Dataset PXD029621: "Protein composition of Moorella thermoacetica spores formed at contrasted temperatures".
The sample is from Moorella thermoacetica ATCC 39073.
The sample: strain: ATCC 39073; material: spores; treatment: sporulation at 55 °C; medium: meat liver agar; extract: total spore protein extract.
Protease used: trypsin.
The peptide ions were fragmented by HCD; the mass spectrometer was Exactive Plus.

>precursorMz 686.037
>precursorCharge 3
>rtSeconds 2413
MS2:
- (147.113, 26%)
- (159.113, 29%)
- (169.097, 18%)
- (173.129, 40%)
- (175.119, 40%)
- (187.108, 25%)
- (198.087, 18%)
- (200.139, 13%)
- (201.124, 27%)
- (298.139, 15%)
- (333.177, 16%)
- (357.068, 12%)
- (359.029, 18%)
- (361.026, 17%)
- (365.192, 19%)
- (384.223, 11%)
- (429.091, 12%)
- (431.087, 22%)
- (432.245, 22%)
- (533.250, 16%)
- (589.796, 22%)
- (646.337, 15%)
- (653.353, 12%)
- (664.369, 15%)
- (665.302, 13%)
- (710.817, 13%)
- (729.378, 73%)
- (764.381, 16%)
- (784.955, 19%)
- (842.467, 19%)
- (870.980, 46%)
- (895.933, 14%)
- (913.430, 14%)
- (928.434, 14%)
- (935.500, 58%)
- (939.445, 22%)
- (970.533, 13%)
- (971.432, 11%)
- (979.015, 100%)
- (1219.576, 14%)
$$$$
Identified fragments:
147.113 → y(1)
159.113 → a(2)
169.097 → b(2)-H2O
187.108 → b(2)
298.139 → b(3)-H2O
333.177 → y(3)
365.192 → y(7) 2+
432.245 → y(4)
664.369 → b(12) 2+
729.378 → y(7)
784.955 → y(14) 2+
842.467 → y(8)
870.980 → y(16) 2+
935.500 → y(17) 2+
979.015 → y(18) 2+
Putative IDs: {"VSEGDTLRVEKLPAEVGEK": 0.99}
Mods: none
Monoisotopic mass: 2055.0848 Da
Matched intensity: 53%
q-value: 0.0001
Observed mass: 2055.089 Da
Order taken from the database: G4-D5, T6-K11, P13-E15, G17-E18